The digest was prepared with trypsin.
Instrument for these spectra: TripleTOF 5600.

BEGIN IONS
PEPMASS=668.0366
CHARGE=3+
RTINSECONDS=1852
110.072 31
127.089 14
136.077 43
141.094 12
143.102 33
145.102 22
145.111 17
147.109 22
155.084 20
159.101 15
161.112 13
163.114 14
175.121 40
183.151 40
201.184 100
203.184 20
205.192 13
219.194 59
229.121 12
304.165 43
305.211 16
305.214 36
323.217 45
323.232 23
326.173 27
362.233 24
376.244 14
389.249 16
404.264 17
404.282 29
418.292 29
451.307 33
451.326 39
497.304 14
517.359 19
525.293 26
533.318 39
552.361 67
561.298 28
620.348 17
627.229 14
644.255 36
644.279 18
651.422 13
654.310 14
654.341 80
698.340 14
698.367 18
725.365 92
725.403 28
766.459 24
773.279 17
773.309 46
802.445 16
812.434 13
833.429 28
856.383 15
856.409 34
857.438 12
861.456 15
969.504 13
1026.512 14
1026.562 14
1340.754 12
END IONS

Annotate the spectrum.
451.326 y1 +K(itraq8); 552.361 y2 +T; 651.422 y3 +V; 766.459 y4 +D; 362.233 b1 +(itraq8)-G; 525.293 b2 +Y; 654.341 b3 +E; 725.365 b4 +A; 856.409 b5 +M; 969.504 b6 +L; 1026.512 b7 +G; 812.434 y12-NH3++; 497.304 a2; 136.077 Imm-Y; 305.211 cleaved tag

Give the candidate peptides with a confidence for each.
  (itraq8)-GYEAMLGPIDVTK(itraq8) - almost certain

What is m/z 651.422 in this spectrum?
mz=651.422; ion=y3; description=the last 3 residues (VTK), charge 1+

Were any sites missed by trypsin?
No missed sites.

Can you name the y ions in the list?
y1, y2, y3 and y4.

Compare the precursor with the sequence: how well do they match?
The m/z should be 668.0428 in theory, so the error is -9.3 ppm.